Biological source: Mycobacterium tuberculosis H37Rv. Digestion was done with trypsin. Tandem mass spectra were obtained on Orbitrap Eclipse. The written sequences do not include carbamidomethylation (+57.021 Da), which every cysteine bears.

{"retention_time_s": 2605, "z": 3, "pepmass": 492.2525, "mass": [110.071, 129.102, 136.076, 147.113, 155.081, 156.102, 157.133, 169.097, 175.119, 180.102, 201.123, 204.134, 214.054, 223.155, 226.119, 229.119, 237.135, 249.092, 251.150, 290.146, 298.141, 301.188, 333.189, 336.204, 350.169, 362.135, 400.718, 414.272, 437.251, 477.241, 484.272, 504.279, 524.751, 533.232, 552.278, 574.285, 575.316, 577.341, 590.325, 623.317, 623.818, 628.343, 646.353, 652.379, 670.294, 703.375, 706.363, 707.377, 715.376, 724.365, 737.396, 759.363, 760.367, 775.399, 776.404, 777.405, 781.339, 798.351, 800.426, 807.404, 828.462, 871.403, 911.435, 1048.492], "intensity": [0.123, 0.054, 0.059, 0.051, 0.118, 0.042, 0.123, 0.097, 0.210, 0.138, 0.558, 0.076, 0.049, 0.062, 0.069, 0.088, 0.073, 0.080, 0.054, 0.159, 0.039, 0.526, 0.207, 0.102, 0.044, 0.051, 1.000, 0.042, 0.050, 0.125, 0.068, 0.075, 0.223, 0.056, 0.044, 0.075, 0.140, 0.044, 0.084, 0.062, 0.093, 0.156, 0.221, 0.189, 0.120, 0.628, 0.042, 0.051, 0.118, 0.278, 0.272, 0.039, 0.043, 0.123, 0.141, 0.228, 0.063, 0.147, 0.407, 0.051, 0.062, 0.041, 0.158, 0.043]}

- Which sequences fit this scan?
  DIVVHIQHQDDR (high)

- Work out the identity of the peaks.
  {"175.119": "y1+", "290.146": "y2+", "533.232": "y4+", "670.294": "y5+", "798.351": "y6+", "911.435": "y7+", "1048.492": "y8+", "524.751": "y8++", "574.285": "y9++", "623.818": "y10++", "229.119": "b2+", "201.123": "a2+", "336.204": "int VVH", "110.071": "Imm-H"}
Probable second peptide in the scan: TM(+15.99)FISGASR/2 at m/z 493.24, with b2+ 249.092, y3+ 333.189, y5+ 477.241, y6+ 590.325, y7+ 737.396